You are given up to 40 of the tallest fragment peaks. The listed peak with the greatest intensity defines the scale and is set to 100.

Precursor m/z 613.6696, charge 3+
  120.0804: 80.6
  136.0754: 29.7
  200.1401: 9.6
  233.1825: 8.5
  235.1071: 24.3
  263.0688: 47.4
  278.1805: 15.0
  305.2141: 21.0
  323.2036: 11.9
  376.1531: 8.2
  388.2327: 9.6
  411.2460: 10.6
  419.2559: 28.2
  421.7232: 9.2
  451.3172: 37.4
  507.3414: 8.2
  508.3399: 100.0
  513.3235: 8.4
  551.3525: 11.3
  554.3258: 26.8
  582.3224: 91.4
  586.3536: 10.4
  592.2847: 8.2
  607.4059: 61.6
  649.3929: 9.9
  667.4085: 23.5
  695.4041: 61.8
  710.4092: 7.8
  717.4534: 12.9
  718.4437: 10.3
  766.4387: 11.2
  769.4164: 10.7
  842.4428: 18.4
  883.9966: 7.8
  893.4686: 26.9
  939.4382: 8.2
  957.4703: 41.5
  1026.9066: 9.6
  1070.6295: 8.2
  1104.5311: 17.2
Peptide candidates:
* [+304.2071]-NYIM[+15.9949]DFQVGK[+304.2071] [0.99]
Mods: a TMTpro tag on the N-terminus, oxidation on M4 and a TMTpro tag on K10
Elemental formula: C71[13C]14H133N15[15N]4O23S
Monoisotopic mass: 1837.9894 Da
Error: -1.3 ppm
Explained intensity: 78%
Bonds covered: 9 of 9
Source protein: Retinol-binding protein 1 (RBP1, P09455)
Location: 60-69
Organism: Homo sapiens
Precursor neutral mass: 1837.987 Da
Residues whose order the peaks leave open: none
Explained peaks:
| m/z | ion |
|---|---|
| 120.0804 | immonium F |
| 136.0754 | immonium Y |
| 263.0688 | internal-M[+15.9949]D |
| 305.2141 | whole tag |
| 376.1531 | internal-IM[+15.9949]D |
| 419.2559 | b(1) |
| 451.3172 | y(1) |
| 508.3399 | y(2) |
| 554.3258 | a(2) |
| 582.3224 | b(2) |
| 607.4059 | y(3) |
| 667.4085 | a(3) |
| 695.4041 | b(3) |
| 717.4534 | y(4)-18 |
| 718.4437 | y(4)-17 |
| 842.4428 | b(4) |
| 893.4686 | b(5)-64 |
| 939.4382 | b(5)-18 |
| 957.4703 | b(5) |
| 1104.5311 | b(6) |

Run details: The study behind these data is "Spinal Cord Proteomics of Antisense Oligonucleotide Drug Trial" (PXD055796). Taxon: Homo sapiens. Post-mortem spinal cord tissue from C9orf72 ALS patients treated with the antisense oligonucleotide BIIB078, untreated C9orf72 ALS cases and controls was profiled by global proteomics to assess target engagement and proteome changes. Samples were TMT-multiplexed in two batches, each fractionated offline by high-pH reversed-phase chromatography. Experimental condition: run type: fraction series; material: spinal cord tissue; extract: high-pH reversed-phase peptide fraction; fraction: 23. The protein sample was treated with trypsin for digestion. The measurements used Orbitrap Astral as the mass spectrometer and HCD for fragmentation.